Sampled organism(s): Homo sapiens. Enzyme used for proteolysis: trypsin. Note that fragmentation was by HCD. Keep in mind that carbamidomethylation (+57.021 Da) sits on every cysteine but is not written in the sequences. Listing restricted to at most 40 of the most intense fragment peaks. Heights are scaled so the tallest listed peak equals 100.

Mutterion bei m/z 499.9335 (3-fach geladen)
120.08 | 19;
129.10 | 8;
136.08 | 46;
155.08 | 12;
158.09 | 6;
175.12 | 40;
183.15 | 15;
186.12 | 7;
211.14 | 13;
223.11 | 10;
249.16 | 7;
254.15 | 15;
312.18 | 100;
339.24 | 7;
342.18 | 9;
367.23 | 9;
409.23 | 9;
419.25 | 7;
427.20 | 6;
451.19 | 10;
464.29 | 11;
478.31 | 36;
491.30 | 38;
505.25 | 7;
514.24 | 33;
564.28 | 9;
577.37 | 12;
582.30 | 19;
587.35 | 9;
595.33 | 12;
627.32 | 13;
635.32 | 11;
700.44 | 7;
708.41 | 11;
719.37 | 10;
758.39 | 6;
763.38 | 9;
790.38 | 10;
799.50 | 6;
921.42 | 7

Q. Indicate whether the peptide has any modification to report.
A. Yes, it carries deamidation on N11.

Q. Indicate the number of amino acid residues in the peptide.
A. The peptide has 13 residues.

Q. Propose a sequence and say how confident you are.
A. IPGVPIMYISN(+0.98)HR
Match probability: 0.99
Next best: nothing close

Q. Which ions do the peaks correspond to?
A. 136.08 (imm. Y), 155.08 (internal-PG), 158.09 (y1-NH3), 175.12 (y1), 183.15 (a2), 211.14 (b2), 254.15 (internal-PGV), 312.18 (y2), 339.24 (a4), 342.18 (internal-PIM), 367.23 (b4), 427.20 (y3), 464.29 (b5), 505.25 (internal-PIMY), 514.24 (y4), 577.37 (b6), 595.33 (internal-PGVPIM), 627.32 (y5), 708.41 (b7), 790.38 (y6), 921.42 (y7)

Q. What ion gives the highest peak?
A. Ion y2 is the peak at m/z 312.18: the last 2 residues (HR), charge 1+.

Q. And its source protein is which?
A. rRNA-processing protein FCF1 homolog (FCF1, Q9Y324), residues 171 to 183.

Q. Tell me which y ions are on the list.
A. y1, y2, y3, y4, y5, y6 and y7.

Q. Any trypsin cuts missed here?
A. None present.